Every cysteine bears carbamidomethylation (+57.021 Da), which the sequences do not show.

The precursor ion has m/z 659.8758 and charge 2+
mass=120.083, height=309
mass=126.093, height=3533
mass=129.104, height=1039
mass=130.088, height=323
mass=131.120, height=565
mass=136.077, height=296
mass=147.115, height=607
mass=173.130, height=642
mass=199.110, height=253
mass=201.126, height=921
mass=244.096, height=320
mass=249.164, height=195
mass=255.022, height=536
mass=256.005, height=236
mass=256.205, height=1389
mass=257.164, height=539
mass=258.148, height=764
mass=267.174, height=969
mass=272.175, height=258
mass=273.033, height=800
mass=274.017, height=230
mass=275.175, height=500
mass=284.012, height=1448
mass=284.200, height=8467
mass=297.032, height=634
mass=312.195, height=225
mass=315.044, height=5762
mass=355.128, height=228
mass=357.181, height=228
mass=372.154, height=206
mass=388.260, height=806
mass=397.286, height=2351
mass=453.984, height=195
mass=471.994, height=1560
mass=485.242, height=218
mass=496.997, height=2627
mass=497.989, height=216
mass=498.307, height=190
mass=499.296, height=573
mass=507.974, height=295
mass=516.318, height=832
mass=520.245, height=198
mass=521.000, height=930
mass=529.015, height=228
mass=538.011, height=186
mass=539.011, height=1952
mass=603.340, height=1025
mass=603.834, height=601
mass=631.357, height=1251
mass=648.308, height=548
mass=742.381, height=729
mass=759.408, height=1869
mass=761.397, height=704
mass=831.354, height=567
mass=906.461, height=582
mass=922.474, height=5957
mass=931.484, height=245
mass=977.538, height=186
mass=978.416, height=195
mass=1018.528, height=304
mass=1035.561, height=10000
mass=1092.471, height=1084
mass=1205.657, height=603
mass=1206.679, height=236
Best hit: IK[+42.0106]LYQDQLQK
Match probability: 0.75
Alternatives: [+42.0106]-IKLYQDQLQK (confidence 0.20)
Source protein: Torsin-1B (TOR1B, O14657); Residues: 151-160; Taxon: Homo sapiens; Observed mass: 1317.737 Da
Peak labels, taking the likeliest candidate: 126.093 immonium K(ac)-NH3 | 129.104 y1-H2O | 130.088 y1-NH3 | 136.077 immonium Y | 147.115 y1 | 244.096 int. QD | 256.205 a2 | 257.164 y2-H2O | 258.148 y2-NH3 | 267.174 b2-NH3 | 275.175 y2 | 284.200 b2 | 357.181 int. DQL | 372.154 int. QDQ | 388.260 y3 | 397.286 b3 | 485.242 int. QDQL | 498.307 y4-H2O | 499.296 y4-NH3 | 516.318 y4 | 520.245 int. LYQD | 603.340 y9++ | 742.381 y6-NH3 | 759.408 y6 | 922.474 y7 | 1018.528 y8-NH3 | 1035.561 y8 | 1205.657 y9

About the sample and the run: The specimen is from Homo sapiens. Digest: trypsin. Note that fragmentation was by HCD.